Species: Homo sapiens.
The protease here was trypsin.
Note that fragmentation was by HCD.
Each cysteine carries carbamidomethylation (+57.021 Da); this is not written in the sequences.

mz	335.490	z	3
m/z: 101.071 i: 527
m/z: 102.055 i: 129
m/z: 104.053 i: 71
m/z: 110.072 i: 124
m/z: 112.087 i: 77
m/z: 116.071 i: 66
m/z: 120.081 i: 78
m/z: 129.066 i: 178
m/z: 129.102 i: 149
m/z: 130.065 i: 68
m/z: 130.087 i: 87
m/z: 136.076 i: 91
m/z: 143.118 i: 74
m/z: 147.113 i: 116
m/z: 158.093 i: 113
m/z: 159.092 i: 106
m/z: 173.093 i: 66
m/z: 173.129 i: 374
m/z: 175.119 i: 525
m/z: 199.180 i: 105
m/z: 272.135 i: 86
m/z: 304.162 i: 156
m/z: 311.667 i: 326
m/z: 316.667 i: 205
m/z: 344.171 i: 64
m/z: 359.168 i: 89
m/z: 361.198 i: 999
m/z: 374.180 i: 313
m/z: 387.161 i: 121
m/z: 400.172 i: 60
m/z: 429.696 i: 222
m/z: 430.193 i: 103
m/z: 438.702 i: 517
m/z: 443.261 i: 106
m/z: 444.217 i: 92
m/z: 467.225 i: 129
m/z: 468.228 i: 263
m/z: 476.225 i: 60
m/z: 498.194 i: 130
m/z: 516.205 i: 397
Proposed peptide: GAEDRDWR, probability 0.99
Modified residues: none
Elemental formula: C41H61N15O15
Calculated mass: 1003.4472 Da
Matched intensity: 63%
Backbone bonds with an ion: 6 of 7
Source protein: Optineurin (OPTN, Q96CV9)
Protein positions: 538-545
Taxon: Homo sapiens
Labelled peaks: 175.119 -> y1; 361.198 -> y2; 476.225 -> y3; 316.667 -> y4^2+; 374.180 -> y5^2+; 438.702 -> y6^2+; 129.066 -> b2; 158.093 -> y1-NH3; 344.171 -> y2-NH3; 429.696 -> y6-H2O^2+; 430.193 -> y6-NH3^2+; 101.071 -> a2; 272.135 -> internal-DR; 387.161 -> internal-DRD; 516.205 -> internal-EDRD; 102.055 -> immonium E; 112.087 -> immonium R-NH3; 159.092 -> immonium W